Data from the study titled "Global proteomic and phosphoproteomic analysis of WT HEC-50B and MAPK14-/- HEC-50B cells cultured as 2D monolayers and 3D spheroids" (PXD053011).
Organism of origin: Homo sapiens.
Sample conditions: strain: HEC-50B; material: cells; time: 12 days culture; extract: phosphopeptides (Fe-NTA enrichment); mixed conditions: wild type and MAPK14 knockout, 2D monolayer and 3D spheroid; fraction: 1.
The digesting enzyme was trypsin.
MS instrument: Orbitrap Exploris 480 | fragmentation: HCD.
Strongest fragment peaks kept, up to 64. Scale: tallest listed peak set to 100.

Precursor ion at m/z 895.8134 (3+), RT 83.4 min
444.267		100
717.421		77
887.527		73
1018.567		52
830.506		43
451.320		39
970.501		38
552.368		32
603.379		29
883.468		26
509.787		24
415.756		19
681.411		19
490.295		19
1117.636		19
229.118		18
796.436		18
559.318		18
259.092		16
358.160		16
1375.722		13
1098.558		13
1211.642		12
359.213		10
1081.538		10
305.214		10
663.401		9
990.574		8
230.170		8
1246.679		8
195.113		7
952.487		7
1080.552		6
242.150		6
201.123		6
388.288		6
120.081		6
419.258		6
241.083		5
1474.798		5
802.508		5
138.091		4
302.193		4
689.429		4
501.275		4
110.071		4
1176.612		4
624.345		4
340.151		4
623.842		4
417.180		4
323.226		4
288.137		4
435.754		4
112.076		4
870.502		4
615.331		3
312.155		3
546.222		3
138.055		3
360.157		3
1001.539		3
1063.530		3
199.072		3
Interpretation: [TMTpro]-NALNIGMVEEVLQSSDETK[TMTpro] (confidence 99%)
Modified residues: a TMTpro tag on the N-terminus and a TMTpro tag on K19
Formula: C102[13C]14H195N25[15N]4O40S
Mass error: -0.2 ppm
Matched intensity: 73%
Source protein: Ethylmalonyl-CoA decarboxylase (ECHDC1, Q9NTX5)
Protein's organism: Homo sapiens
Precursor neutral mass: 2684.418 Da
Matched peaks: 201.123 -> int VE-CO; 229.118 -> int VE; 241.083 -> int EE-H2O; 242.150 -> int LQ; 259.092 -> int EE; 288.137 -> int GMV; 305.214 -> whole tag; 340.151 -> int VEE-H2O; 358.160 -> int VEE; 360.157 -> int MVE; 417.180 -> int GMVE; 419.258 -> b1; 451.320 -> y1; 490.295 -> b2; 552.368 -> y2; 603.379 -> b3; 663.401 -> y3-H2O; 681.411 -> y3; 689.429 -> a4; 717.421 -> b4; 796.436 -> y4; 802.508 -> a5; 830.506 -> b5; 870.502 -> b6-NH3; 883.468 -> y5; 887.527 -> b6; 952.487 -> y6-H2O; 970.501 -> y6; 990.574 -> a7; 1001.539 -> b7-NH3; 1018.567 -> b7; 1080.552 -> y7-H2O; 1081.538 -> y7-NH3; 1098.558 -> y7; 1117.636 -> b8; 1211.642 -> y8; 1246.679 -> b9; 1375.722 -> b10; 1474.798 -> b11